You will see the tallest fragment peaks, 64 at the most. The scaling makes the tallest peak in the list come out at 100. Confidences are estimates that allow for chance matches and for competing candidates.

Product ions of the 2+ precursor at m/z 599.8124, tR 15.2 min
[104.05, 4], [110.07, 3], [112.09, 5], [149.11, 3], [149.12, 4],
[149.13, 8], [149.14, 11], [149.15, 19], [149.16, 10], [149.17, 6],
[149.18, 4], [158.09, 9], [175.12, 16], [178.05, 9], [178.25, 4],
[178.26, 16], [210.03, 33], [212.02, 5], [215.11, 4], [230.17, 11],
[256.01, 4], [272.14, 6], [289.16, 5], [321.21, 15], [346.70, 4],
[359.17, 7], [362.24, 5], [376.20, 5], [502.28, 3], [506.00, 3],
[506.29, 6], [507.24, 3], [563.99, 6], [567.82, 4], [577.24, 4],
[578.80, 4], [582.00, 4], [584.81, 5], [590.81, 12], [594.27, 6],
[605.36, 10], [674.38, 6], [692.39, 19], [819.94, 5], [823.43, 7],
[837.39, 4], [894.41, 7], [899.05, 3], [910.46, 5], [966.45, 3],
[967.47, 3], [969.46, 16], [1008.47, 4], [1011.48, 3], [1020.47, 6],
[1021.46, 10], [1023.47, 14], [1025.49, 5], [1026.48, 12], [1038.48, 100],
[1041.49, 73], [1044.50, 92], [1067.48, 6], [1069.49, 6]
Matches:
1) [TMTpro]-GGSVSMSGGR, secure
PTMs: a TMTpro tag on the N-terminus
Formula: C41[13C]7H84N14[15N]2O17S
Precursor error: +0.5 ppm
Neutral mass: 1197.610 Da
Stretches of unproven order: G2-S3
Identified fragments: 104.05 is imm. M; 112.09 is imm. R-NH3; 158.09 is y1-NH3; 175.12 is y1; 215.11 is y2-NH3; 272.14 is y3-NH3; 289.16 is y3; 359.17 is y4-NH3; 362.24 is b1; 376.20 is y4; 506.29 is b3; 507.24 is y5; 577.24 is y6-NH3; 590.81 is prec-H2O++; 594.27 is y6; 605.36 is b4; 674.38 is b5-H2O; 692.39 is b5; 823.43 is b6; 837.39 is y9; 910.46 is b7

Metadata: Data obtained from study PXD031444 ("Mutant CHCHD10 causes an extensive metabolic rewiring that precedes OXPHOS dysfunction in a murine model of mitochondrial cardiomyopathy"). Sample organism: Mus musculus. The sample: material: heart. The proteins were cleaved with trypsin. Which instrument and fragmentation? Orbitrap Fusion Lumos and HCD.